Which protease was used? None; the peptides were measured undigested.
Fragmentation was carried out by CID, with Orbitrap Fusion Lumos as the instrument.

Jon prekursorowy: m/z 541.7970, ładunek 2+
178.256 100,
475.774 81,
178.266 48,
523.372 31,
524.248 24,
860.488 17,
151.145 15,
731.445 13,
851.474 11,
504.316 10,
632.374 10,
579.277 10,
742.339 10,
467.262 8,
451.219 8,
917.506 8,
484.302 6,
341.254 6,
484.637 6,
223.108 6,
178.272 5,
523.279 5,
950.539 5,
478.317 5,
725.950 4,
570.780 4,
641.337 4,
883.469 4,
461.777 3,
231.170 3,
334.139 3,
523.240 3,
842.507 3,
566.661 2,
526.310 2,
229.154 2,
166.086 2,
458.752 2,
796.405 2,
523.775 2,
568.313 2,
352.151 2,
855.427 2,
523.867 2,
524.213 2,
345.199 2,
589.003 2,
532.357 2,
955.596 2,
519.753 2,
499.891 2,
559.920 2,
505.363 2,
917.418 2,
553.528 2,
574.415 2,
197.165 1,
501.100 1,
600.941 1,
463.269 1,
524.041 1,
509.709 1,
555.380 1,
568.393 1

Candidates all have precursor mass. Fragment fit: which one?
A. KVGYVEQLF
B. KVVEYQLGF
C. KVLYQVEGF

Option C. Matches (b and y ions) = 3 for A, 5 for B and 13 for C.

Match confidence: very strong, 99%
Assignments: b7 = 860.488; b6 = 731.445; b4 = 504.316; b5 = 632.374; y5 = 579.277; y6 = 742.339; y4 = 451.219; b8 = 917.506; b3 = 341.254; y2 = 223.108; y3-H2O = 334.139; y1 = 166.086; y3 = 352.151; y7 = 855.427
Probable co-eluting peptide: RQLQDPLVI/2 at m/z 541.32, with y2 = 231.170; b4 = 526.310; b5 = 641.337; b7 = 851.474; b8 = 950.539